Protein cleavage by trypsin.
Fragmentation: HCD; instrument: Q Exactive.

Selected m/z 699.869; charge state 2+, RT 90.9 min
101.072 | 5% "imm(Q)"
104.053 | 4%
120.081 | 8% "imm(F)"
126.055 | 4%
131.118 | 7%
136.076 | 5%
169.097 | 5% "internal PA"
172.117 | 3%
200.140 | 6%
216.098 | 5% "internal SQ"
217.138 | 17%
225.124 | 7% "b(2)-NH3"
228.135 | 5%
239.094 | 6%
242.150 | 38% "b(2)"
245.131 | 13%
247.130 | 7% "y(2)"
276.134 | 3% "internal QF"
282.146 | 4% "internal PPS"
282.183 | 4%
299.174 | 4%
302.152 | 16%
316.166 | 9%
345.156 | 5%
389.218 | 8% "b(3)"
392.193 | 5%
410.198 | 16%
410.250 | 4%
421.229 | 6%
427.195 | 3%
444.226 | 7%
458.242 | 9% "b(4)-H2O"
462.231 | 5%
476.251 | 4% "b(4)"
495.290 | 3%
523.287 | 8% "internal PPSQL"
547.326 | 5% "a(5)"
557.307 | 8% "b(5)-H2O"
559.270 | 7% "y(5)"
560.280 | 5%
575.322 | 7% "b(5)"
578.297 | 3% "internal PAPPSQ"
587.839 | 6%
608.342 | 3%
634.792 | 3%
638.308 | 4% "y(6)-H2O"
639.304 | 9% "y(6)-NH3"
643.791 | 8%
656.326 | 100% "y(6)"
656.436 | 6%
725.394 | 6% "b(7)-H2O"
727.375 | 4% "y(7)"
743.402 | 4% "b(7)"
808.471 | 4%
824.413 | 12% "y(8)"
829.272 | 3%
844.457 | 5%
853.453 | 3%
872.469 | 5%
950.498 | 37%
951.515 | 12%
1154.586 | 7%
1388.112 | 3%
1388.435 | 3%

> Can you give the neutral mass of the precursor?
Using (m/z − 1.00728) × 2, the mass is 1397.723 Da.

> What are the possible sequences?
IQFSVPAPPSQLD
Probability: 99%
Alternatives: -